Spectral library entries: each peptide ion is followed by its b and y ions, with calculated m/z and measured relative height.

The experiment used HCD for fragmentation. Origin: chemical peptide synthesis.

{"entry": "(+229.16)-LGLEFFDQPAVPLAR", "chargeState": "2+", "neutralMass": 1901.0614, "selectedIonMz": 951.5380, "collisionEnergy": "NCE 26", "peak_mz": [175.119, 246.156, 343.254, 400.276, 456.293, 513.360, 555.361, 642.402, 723.451, 789.471, 851.510, 936.539, 966.537, 1051.566, 1113.605, 1179.625, 1260.674, 1347.715, 1389.716, 1446.783, 1502.800, 1559.822, 1727.957], "y": [12, 1, 21, 5, 37, 14, 2, 21, 17, 8, 100, 8, 7, 100, 8, 17, 17, 6, 11, 29, 4, 15, 4], "ann": ["y1", "y2", "b1", "b2", "y4", "b3", "y5", "b4", "y7", "b5", "y8", "b6", "y9", "b7", "y10", "b8", "y11", "b10", "y12", "b11", "y13", "y14", "b14"]}

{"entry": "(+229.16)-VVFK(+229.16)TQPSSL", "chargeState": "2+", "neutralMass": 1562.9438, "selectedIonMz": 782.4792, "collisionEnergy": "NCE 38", "peak_mz": [219.134, 306.166, 329.239, 403.219, 428.307, 517.344, 575.375, 581.373, 629.900, 673.416, 716.932, 932.633, 989.583, 1033.681, 1136.651, 1161.740, 1235.720], "y": [6, 4, 79, 24, 39, 30, 20, 100, 3, 24, 10, 9, 12, 5, 11, 10, 15], "ann": ["y2", "y3", "b1", "y4", "b2", "b5 2+", "b3", "b6 2+", "b7 2+", "b8 2+", "b9 2+", "b4", "y7", "b5", "y8", "b6", "y9"]}

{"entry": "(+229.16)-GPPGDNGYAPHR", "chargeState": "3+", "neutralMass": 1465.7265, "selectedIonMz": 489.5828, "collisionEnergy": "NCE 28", "peak_mz": [156.593, 175.119, 205.119, 240.638, 287.192, 312.178, 322.169, 350.680, 384.244, 407.701, 409.231, 465.215, 480.268, 538.319, 643.331, 646.815, 653.346, 700.353, 767.389, 814.395, 824.410, 929.422, 986.444, 987.473, 1058.510], "y": [1, 14, 28, 12, 20, 8, 6, 8, 21, 8, 100, 2, 80, 27, 24, 1, 44, 25, 8, 6, 43, 1, 2, 5, 3], "ann": ["y2 2+", "y1", "y3 2+", "y4 2+", "b1", "y2", "y5 2+", "y6 2+", "b2", "y7 2+", "y3", "y8 2+", "y4", "b4", "y5", "b11 2+", "b5", "y6", "b6", "y7", "b7", "y8", "y9", "b8", "b9"]}

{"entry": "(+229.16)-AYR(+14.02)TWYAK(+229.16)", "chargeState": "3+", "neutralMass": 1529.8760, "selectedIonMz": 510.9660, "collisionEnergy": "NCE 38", "peak_mz": [301.207, 317.697, 368.221, 376.276, 447.313, 461.261, 464.271, 542.792, 610.376, 615.845, 796.456, 897.503, 1084.578], "y": [16, 16, 8, 59, 100, 3, 19, 4, 71, 9, 21, 12, 3], "ann": ["b1", "b3 2+", "b4 2+", "y1", "y2", "b5 2+", "b2", "b6 2+", "y3", "y7 2+", "y4", "y5", "b6"]}

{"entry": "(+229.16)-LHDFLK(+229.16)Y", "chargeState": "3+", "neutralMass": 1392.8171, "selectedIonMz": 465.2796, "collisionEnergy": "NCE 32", "peak_mz": [182.081, 240.660, 298.174, 343.254, 371.708, 428.250, 480.313, 539.339, 595.340, 606.879, 652.423, 742.409, 799.492, 855.493, 914.518], "y": [3, 32, 100, 16, 39, 5, 15, 68, 43, 4, 31, 13, 9, 1, 4], "ann": ["y1", "b2 2+", "b3 2+", "b1", "b4 2+", "b5 2+", "b2", "y2", "b3", "b6 2+", "y3", "b4", "y4", "b5", "y5"]}

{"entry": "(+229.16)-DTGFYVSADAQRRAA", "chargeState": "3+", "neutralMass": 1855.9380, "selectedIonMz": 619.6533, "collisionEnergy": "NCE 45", "peak_mz": [161.092, 301.180, 317.193, 336.699, 345.197, 394.212, 446.245, 473.294, 503.266, 522.781, 601.353, 604.313, 650.335, 672.390, 706.357, 756.881, 787.417, 813.398, 912.466, 945.486, 1044.554], "y": [2, 31, 13, 38, 22, 2, 12, 2, 75, 2, 3, 3, 100, 11, 1, 4, 5, 34, 5, 3, 2], "ann": ["y2", "y5 2+", "y3", "y6 2+", "b1", "y7 2+", "b2", "y4", "b3", "y10 2+", "y5", "y11 2+", "b4", "y6", "y13 2+", "y14 2+", "y7", "b5", "b6", "y9", "y10"]}

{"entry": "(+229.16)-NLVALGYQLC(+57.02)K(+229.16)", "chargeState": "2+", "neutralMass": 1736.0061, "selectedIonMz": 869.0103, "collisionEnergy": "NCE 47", "peak_mz": [344.213, 376.276, 457.297, 536.306, 556.366, 627.403, 649.390, 740.487, 777.449, 797.508, 997.534], "y": [100, 12, 53, 10, 29, 17, 4, 3, 1, 4, 1], "ann": ["b1", "y1", "b2", "y2", "b3", "b4", "y3", "b5", "y4", "b6", "y6"]}

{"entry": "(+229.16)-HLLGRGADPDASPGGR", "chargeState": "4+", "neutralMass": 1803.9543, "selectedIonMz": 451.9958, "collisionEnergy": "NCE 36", "peak_mz": [175.119, 193.611, 232.140, 237.127, 289.162, 350.540, 367.229, 386.215, 403.764, 421.233, 467.793, 473.247, 480.313, 525.306, 544.284, 573.833, 593.397, 631.346, 666.865, 710.381, 756.363, 1049.605], "y": [14, 21, 1, 2, 20, 10, 14, 52, 2, 3, 4, 10, 5, 100, 8, 4, 2, 56, 7, 2, 4, 1], "ann": ["y1", "y4 2+", "y2", "y5 2+", "y3", "b8 3+", "b1", "y4", "b5 2+", "b10 3+", "b7 2+", "y5", "b2", "b8 2+", "y6", "b9 2+", "b3", "b10 2+", "b11 2+", "b12 2+", "y8", "b8"]}

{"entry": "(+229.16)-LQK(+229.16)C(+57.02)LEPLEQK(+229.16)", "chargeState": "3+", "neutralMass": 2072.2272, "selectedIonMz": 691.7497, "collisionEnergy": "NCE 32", "peak_mz": [343.254, 373.734, 376.276, 414.789, 422.260, 471.313, 494.804, 504.334, 551.346, 615.868, 633.377, 664.394, 720.936, 746.461, 785.457, 801.968, 828.571, 843.514, 849.487, 865.997, 972.556, 988.601, 1230.728], "y": [7, 1, 9, 6, 13, 2, 9, 14, 20, 100, 14, 11, 13, 5, 12, 4, 1, 40, 3, 7, 5, 1, 5], "ann": ["b1", "y4 2+", "y1", "b3 2+", "y5 2+", "b2", "b4 2+", "y2", "b5 2+", "b6 2+", "y3", "b7 2+", "b8 2+", "y4", "b9 2+", "y9 2+", "b3", "y5", "b10 2+", "y10 2+", "y6", "b4", "b6"]}

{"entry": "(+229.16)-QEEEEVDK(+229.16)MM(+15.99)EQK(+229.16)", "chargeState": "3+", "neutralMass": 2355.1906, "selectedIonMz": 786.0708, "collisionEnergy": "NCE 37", "peak_mz": [358.229, 376.276, 487.271, 504.334, 616.314, 633.377, 634.859, 723.380, 741.907, 745.357, 788.900, 874.399, 911.453, 926.939, 973.468, 990.968, 999.992, 1088.495], "y": [48, 56, 38, 44, 32, 29, 18, 39, 4, 43, 21, 51, 2, 4, 26, 7, 5, 100], "ann": ["b1", "y1", "b2", "y2", "b3", "y3", "y6 2+", "b8 2+", "y8 2+", "b4", "b9 2+", "b5", "y5", "b11 2+", "b6", "b12 2+", "y12 2+", "b7"]}

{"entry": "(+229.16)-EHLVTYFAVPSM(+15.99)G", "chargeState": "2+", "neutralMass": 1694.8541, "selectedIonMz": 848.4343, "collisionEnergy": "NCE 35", "peak_mz": [223.075, 310.107, 359.213, 407.159, 486.771, 496.272, 506.228, 560.305, 595.824, 609.356, 708.424, 809.472, 972.535, 1119.604, 1190.641, 1289.709], "y": [46, 39, 10, 100, 13, 35, 4, 10, 5, 45, 41, 23, 20, 25, 28, 6], "ann": ["y2", "y3", "b1", "y4", "b6 2+", "b2", "y5", "b7 2+", "b8 2+", "b3", "b4", "b5", "b6", "b7", "b8", "b9"]}

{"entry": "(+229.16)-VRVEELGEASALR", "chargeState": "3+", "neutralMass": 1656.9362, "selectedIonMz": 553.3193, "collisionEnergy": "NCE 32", "peak_mz": [175.119, 243.174, 288.203, 292.708, 329.239, 357.229, 359.240, 421.750, 446.272, 478.292, 506.803, 517.309, 571.324, 606.843, 646.352, 650.359, 685.878, 703.373, 742.420, 816.457, 842.493, 945.500, 1012.599, 1074.543, 1141.641, 1173.611, 1370.748], "y": [100, 20, 7, 2, 3, 44, 9, 57, 28, 15, 20, 65, 72, 44, 22, 81, 69, 92, 27, 35, 7, 22, 3, 4, 3, 4, 5], "ann": ["y1", "b2 2+", "y2", "b3 2+", "b1", "b4 2+", "y3", "b5 2+", "y4", "b6 2+", "b7 2+", "y5", "b8 2+", "b9 2+", "y6", "b10 2+", "b11 2+", "y7", "b12 2+", "y8", "b5", "y9", "b7", "y10", "b8", "y11", "b11"]}